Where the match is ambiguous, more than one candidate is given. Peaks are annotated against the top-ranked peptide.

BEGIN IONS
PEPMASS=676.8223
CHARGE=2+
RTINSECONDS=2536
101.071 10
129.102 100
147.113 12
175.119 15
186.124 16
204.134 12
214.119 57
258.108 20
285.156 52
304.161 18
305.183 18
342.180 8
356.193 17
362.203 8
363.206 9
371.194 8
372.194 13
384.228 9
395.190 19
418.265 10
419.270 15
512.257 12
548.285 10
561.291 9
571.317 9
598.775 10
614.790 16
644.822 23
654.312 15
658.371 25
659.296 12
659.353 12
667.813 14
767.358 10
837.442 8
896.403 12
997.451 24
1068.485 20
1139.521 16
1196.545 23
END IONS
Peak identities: 147.113 y(1) +K | 767.358 y(6) | 896.403 y(7) +E | 997.451 y(8) +T | 1068.485 y(9) +A | 1139.521 y(10) +A | 1196.545 y(11) +G | 598.775 y(11)(2+) | 214.119 b(2) +[Carbamidomethyl]-VG | 285.156 b(3) +A | 356.193 b(4) +A | 129.102 a(1) | 186.124 a(2) | 644.822 precursor-CH4SO(2+) | 667.813 precursor-H2O(2+)
ID: [Carbamidomethyl]-VGAATETEM[Oxidation]KDK (0.85)
Mods: carbamidomethylation on the N-terminus and oxidation on M9 | Calculated mass: 1351.6289 Da | Cleavages seen: 7 of 11 | Neutral mass: 1351.630 Da | Order not fixed by the main ion series: T7-D11

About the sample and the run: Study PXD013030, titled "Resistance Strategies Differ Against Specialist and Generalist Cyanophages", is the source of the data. Experimental condition: organism: Synechococcus; treatment: cyanophage infection. Protein digestion was performed with trypsin. Data were collected with HCD fragmentation on Q Exactive.